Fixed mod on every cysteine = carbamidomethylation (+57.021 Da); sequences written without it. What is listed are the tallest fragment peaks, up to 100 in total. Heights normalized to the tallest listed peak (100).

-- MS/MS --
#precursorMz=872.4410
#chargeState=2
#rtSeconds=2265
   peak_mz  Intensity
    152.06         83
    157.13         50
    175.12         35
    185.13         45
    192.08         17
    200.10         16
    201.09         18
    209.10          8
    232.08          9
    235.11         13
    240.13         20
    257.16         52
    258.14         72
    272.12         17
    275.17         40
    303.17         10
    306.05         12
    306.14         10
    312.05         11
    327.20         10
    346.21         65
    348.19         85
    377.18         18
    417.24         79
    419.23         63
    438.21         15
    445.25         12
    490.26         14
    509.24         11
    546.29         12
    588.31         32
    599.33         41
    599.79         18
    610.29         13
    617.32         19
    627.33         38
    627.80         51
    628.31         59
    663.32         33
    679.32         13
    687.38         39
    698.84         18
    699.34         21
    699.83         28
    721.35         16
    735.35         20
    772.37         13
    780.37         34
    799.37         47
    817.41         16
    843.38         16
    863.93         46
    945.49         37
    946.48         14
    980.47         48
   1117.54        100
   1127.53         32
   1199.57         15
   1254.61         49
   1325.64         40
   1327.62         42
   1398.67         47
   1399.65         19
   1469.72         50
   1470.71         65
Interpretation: ALYAAHGDKAEAEAAQK
Certainty: 0.90
Mods: none; Formula: C75H118N22O26; Calculated mass: 1742.8588 Da; Precursor error: +5.0 ppm; Explained intensity: 74%; Cleavages seen: 12 of 16; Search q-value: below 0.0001; Observed mass: 1742.867 Da
Fragment matches:
m/z 275.17: y2 +QK
m/z 346.21: y3 +A
m/z 417.24: y4 +A
m/z 546.29: y5 +E
m/z 617.32: y6 +A
m/z 817.41: y8 +AE
m/z 945.49: y9 +K
m/z 1117.54: y11 +GD
m/z 1254.61: y12 +H
m/z 627.80: y12++
m/z 1325.64: y13 +A
m/z 663.32: y13++
m/z 698.84: y14++ +A
m/z 780.37: y15++ +Y
m/z 185.13: b2 +AL
m/z 348.19: b3 +Y
m/z 419.23: b4 +A
m/z 490.26: b5 +A
m/z 627.33: b6 +H
m/z 799.37: b8 +GD
m/z 1127.53: b11 +KAE
m/z 599.79: b12++ +A
m/z 1327.62: b13 +E
m/z 1398.67: b14 +A
m/z 699.83: b14++
m/z 1469.72: b15 +A
m/z 735.35: b15++
m/z 257.16: y2-H2O
m/z 258.14: y2-NH3
m/z 157.13: a2
m/z 599.33: a6
m/z 863.93: prec-NH3++
m/z 200.10: int AQ
m/z 201.09: int AE
m/z 209.10: int AH
m/z 235.11: int YA
m/z 272.12: int AEA
m/z 306.14: int YAA
m/z 438.21: int HGDK
m/z 628.31: y12++ isotope
m/z 699.34: y14++ isotope

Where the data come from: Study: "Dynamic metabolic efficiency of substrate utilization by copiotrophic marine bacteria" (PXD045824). Species in the dataset: Alteromonas macleodii and Ruegeria pomeroyi DSS-3. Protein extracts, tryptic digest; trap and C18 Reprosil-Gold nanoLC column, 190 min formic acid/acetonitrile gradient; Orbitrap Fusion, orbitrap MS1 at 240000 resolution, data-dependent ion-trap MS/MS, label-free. Recorded for this sample: strain: DSS-3; material: cells; medium: glucose + acetate. Proteolysis was carried out with trypsin. MS used: Orbitrap Fusion.